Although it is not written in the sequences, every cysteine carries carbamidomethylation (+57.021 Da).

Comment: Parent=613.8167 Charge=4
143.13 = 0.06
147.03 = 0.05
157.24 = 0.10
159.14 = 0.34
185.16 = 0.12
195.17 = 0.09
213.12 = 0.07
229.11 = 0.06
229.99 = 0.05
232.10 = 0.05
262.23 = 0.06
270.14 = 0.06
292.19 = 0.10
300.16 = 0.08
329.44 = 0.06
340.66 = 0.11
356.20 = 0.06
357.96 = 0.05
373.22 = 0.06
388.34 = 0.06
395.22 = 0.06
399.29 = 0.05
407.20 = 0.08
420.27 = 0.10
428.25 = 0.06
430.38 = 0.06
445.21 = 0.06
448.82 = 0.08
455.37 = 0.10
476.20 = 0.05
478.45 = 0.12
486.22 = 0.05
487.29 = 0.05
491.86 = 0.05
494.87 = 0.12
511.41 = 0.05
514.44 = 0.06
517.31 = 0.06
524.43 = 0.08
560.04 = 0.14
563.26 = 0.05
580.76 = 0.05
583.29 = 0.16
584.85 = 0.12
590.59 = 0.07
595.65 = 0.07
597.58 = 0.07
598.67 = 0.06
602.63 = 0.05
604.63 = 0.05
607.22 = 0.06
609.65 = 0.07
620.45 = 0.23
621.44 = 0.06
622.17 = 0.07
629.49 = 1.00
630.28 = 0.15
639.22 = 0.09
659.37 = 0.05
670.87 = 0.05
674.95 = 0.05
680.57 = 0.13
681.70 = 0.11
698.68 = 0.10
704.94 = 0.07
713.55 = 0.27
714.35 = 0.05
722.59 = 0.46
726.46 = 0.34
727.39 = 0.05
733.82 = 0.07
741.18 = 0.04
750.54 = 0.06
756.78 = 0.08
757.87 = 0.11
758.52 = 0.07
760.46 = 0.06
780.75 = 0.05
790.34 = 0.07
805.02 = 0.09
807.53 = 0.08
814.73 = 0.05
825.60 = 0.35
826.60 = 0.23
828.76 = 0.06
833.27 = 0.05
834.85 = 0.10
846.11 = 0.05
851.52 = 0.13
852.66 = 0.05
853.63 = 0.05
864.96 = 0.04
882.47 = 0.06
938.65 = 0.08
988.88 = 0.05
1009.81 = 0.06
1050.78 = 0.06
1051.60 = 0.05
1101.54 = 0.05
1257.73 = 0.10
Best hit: AHFVSALVLAWPDGHTELFEGR
How sure: high, 99%
Also possible: none found
Mods: none | Molecular formula: C114H166N30O31 | Theoretical neutral mass: 2451.2335 Da | Precursor mass error: +1.7 ppm | Observed mass: 2451.238 Da
Fragment assignments: 750.54 is y(6) | 851.52 is y(7) +T | 494.87 is y(8)++ +H | 1257.73 is y(11) +PDG | 629.49 is y(11)++ | 420.27 is y(11)+++ | 722.59 is y(12)++ +W | 757.87 is y(13)++ +A | 356.20 is b(3) +AHF | 455.37 is b(4) +V | 726.46 is b(7) +SAL | 825.60 is b(8) +V | 938.65 is b(9) +L | 1009.81 is b(10) +A | 157.24 is y(1)-H2O | 620.45 is y(11)-H2O++ | 713.55 is y(12)-H2O++ | 807.53 is b(8)-H2O | 159.14 is imm(W) | 727.39 is b(7) iso1 | 826.60 is b(8) iso1 | 852.66 is y(7) iso1

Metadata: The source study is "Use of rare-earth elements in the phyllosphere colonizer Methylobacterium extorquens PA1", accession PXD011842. The sample originates from Methylorubrum extorquens PA1. The sample: strain: PA1; material: bacterial cells. The proteins had been digested by trypsin. Fragmentation was carried out by HCD, with Orbitrap Fusion as the instrument. The fragment scans are low resolution (about ±0.5 m/z).